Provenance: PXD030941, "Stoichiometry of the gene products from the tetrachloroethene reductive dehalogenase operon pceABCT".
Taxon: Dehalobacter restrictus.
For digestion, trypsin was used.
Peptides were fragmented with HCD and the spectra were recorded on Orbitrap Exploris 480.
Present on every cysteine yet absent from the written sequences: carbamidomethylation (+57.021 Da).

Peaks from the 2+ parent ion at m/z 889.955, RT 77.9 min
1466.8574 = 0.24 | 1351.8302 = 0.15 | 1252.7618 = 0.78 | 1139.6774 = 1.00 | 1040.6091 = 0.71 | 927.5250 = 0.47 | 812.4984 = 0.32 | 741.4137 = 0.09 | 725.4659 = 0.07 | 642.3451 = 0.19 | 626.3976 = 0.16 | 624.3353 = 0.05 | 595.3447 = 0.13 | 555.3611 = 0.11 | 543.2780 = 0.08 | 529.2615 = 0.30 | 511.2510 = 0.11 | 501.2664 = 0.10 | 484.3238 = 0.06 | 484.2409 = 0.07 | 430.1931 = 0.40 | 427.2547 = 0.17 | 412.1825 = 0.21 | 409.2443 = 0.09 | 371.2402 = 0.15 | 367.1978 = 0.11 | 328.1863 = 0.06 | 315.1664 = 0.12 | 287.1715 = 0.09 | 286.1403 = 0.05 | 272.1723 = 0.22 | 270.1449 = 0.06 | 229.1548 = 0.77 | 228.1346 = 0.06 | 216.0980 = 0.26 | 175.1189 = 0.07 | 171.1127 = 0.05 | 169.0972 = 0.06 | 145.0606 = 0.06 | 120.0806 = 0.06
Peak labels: 229.1548 (y2 +PI) | 427.2547 (y4 +PT) | 595.3447 (y6 +PA) | 409.2443 (y4-18) | 120.0806 (imm. F)
Proposed sequence: EFAQFLADYVPAPTPI
Confidence: tentative, 60%
Close rivals: none
Precursor neutral mass: 1777.895 Da